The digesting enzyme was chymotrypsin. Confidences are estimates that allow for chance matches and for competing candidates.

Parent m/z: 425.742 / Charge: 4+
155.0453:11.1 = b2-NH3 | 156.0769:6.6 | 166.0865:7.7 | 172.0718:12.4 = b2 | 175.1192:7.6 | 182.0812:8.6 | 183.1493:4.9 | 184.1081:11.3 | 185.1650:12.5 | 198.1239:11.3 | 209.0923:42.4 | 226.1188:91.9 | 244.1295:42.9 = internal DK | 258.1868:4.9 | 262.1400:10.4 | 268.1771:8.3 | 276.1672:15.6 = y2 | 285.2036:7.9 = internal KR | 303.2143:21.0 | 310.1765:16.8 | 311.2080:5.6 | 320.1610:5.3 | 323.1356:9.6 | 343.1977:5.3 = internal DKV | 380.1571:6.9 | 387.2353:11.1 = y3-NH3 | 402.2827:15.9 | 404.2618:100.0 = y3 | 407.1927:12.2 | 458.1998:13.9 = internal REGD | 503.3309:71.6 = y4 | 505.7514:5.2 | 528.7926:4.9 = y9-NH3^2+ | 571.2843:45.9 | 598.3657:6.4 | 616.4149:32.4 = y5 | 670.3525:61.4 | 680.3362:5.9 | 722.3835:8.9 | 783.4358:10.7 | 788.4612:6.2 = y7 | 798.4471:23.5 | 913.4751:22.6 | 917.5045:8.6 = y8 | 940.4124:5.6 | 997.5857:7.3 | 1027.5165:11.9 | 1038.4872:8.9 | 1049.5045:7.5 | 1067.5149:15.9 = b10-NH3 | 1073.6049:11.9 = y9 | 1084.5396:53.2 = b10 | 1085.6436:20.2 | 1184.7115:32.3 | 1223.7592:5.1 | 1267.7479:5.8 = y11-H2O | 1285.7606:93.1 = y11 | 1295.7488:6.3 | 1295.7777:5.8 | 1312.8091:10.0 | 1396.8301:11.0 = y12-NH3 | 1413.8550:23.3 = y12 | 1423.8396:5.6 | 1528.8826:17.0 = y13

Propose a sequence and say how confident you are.
GNDKVIREGDIVKRT, probability 99%

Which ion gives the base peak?
The peak at m/z 404.2618 is y3: the last 3 residues (KRT), charge 1+.

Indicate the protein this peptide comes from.
ATP synthase subunit alpha, mitochondrial (atp-1, Q9XXK1), residues 105 to 119.

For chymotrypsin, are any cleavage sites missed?
Count: 0.